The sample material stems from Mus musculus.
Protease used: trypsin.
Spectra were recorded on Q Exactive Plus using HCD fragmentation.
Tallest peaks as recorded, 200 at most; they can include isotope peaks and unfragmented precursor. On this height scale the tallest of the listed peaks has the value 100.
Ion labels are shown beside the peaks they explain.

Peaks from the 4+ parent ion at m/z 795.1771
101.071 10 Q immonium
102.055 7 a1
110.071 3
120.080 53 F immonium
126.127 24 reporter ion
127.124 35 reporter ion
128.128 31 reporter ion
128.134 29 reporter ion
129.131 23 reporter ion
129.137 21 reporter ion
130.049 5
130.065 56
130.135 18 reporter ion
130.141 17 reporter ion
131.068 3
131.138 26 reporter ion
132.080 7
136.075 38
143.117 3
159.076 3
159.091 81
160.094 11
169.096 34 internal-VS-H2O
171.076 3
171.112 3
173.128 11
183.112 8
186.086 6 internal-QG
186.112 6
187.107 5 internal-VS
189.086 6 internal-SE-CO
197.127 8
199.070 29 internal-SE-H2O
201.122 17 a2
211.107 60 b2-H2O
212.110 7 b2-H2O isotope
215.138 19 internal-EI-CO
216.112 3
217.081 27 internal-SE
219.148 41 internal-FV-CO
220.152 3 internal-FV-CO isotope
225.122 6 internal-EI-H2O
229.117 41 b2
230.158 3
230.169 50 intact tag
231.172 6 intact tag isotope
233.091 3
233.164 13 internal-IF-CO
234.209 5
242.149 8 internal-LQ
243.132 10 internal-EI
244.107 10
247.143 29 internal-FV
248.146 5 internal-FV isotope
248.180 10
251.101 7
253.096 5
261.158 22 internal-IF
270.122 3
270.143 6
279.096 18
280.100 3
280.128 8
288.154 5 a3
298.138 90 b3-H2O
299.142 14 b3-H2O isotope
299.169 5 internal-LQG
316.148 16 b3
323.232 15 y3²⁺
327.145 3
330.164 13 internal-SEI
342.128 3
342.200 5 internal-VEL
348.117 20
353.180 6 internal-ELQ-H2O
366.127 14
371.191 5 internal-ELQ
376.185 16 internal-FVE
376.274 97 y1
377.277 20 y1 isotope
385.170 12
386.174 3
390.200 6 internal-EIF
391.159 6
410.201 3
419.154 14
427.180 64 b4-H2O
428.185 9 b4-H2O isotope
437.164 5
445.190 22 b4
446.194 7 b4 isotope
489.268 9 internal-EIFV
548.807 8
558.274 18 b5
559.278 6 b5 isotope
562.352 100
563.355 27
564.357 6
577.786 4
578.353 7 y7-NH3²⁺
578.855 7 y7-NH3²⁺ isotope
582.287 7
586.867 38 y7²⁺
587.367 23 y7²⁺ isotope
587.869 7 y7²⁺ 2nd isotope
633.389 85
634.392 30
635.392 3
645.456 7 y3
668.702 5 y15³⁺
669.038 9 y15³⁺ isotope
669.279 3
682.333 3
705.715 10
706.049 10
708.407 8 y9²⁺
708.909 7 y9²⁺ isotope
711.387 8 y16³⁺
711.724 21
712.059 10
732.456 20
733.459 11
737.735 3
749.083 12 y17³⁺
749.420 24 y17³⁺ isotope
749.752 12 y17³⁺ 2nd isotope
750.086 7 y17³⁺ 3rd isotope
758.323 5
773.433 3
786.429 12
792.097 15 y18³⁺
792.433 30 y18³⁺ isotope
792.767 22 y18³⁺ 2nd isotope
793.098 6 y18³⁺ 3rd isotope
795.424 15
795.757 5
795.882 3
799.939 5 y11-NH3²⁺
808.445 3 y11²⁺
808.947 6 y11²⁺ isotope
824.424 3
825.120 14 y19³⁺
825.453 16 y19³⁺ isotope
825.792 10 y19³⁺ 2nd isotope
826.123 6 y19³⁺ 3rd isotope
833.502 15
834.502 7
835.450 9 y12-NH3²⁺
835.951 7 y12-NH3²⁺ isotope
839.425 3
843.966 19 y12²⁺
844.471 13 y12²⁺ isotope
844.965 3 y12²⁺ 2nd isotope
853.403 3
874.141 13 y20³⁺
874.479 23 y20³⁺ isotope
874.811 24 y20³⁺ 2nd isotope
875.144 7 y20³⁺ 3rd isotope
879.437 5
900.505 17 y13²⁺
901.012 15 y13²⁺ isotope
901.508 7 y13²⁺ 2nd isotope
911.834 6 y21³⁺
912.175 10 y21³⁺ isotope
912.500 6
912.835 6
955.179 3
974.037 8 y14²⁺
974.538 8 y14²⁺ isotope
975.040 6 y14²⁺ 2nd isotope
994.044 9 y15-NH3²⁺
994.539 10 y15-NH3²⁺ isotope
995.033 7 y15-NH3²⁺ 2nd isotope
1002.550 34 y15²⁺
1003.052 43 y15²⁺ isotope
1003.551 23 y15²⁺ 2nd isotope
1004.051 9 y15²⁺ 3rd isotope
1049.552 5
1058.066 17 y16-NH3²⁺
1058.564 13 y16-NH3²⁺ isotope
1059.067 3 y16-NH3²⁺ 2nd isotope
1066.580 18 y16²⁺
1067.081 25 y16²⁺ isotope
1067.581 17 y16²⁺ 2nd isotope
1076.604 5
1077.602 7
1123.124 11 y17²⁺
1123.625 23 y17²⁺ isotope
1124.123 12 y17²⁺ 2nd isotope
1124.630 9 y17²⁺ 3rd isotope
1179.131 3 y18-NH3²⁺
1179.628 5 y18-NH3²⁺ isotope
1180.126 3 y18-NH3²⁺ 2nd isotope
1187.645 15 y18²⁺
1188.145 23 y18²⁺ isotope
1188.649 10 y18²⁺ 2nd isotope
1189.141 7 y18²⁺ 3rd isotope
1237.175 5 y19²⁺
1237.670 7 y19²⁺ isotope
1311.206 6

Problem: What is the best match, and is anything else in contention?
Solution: (+42.01)-SVSEIFVELQGFLAAEQDIREEIRK(+229.16)
Reliability: almost certain, 99%

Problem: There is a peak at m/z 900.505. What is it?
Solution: Assignment for m/z 900.505: y13²⁺, i.e. the last 13 residues (LAAEQDIREEIRK), charge 2+.